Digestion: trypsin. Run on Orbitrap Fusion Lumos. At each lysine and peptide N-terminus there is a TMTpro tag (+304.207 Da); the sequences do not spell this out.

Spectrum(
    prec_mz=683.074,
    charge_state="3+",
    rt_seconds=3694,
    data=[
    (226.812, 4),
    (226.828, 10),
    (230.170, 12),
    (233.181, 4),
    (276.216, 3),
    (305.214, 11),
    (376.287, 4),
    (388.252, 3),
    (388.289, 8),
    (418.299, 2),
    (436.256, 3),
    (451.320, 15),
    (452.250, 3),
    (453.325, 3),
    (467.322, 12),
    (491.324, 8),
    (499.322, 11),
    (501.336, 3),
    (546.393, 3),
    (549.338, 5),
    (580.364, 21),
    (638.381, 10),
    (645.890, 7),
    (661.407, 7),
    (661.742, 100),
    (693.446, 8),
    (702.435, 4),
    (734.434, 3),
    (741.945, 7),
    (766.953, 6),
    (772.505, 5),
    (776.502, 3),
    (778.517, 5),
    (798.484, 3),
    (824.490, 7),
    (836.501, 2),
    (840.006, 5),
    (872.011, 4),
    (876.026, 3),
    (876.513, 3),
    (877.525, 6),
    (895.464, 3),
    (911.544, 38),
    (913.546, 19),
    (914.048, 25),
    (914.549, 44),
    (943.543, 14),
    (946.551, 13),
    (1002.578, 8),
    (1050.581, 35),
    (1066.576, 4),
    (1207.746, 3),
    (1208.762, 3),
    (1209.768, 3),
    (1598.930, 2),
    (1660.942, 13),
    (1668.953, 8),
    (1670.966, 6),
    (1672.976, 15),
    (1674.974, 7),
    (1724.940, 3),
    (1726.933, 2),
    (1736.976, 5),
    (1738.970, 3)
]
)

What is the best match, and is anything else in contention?
* M[Oxidation]LKPEMIEK [98%]

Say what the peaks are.
451.32 = y1 +K; 580.36 = y2 +E; 693.45 = y3 +I; 824.49 = y4 +M; 1050.58 = y6 +PE; 741.95 = y7^2+ +K; 798.48 = y8^2+ +L; 452.25 = b1 +M[Oxidation]; 499.32 = b3^2+ +LK; 734.43 = b7^2+; 501.34 = b2-CH4SO; 661.74 = prec-CH4SO^3+; 305.21 = tag ion

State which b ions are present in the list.
b1, b3 and b7.

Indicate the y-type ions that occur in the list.
y1, y2, y3, y4, y6, y7 and y8.

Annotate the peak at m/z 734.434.
The peak at m/z 734.434 belongs to b7^2+, i.e. the first 7 residues (MLKPEMI), charge 2+.

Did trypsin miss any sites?
None were missed.